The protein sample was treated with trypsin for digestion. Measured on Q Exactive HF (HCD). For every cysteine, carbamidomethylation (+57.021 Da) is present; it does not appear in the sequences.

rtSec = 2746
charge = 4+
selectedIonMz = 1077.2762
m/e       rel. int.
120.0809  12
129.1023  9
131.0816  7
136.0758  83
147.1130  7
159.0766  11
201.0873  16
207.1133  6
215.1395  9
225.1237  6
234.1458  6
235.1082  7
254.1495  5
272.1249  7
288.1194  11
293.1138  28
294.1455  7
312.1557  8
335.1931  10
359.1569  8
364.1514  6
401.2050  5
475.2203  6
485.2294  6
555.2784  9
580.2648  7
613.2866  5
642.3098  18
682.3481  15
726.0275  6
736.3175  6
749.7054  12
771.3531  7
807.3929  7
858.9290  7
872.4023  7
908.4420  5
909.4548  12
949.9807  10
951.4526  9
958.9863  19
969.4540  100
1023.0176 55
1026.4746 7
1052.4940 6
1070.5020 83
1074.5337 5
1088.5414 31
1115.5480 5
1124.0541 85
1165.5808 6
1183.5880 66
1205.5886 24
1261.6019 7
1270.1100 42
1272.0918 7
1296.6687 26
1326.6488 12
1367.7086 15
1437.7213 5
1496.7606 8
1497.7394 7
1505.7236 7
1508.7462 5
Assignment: GFTHHNITTTDVIAHATVQMAYELSAEAIITPTESGYTSK
Conf.: 0.99
Modifications: none | Elemental formula: C189H293N49O64S | Calculated mass: 4305.0900 Da | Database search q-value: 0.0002 | Order not fixed by the main ion series: G1-H5, N6-I7, T9-D11, V12-I13, H15-A16, S25-A26, G36-Y37
Identified fragments: y1 (147.1130), y2 (234.1458), y3 (335.1931), y5 (555.2784), y6 (642.3098), y7 (771.3531), y8 (872.4023), y9 (969.4540), y9 2+ (485.2294), y10 (1070.5020), y11 (1183.5880), y12 (1296.6687), y13 (1367.7086), y14 (1496.7606), b5 (580.2648), b7 (807.3929), b8 (908.4420), b11 2+ (613.2866), b13 (1437.7213), b14 (1508.7462), b16 2+ (858.9290), b17 2+ (909.4548), b18 2+ (958.9863), b19 2+ (1023.0176), b19 3+ (682.3481), b20 2+ (1088.5414), b20 3+ (726.0275), b21 2+ (1124.0541), b21 3+ (749.7054), b22 2+ (1205.5886), b23 2+ (1270.1100), b24 2+ (1326.6488), b28 2+ (1505.7236), y1-H2O (129.1023), y9-H2O (951.4526), y10-H2O (1052.4940), y11-H2O (1165.5808), b18-H2O 2+ (949.9807), b21-NH3 2+ (1115.5480), b23-NH3 2+ (1261.6019), internal SA-CO (131.0816), internal SA (159.0766), internal AE (201.0873), internal AY-CO (207.1133), internal IT (215.1395), internal AY (235.1082), internal AEA (272.1249), internal SAE (288.1194), internal YE (293.1138), internal SAEA (359.1569), internal AYE (364.1514), internal ELSA (401.2050), imm F (120.0809), imm Y (136.0758)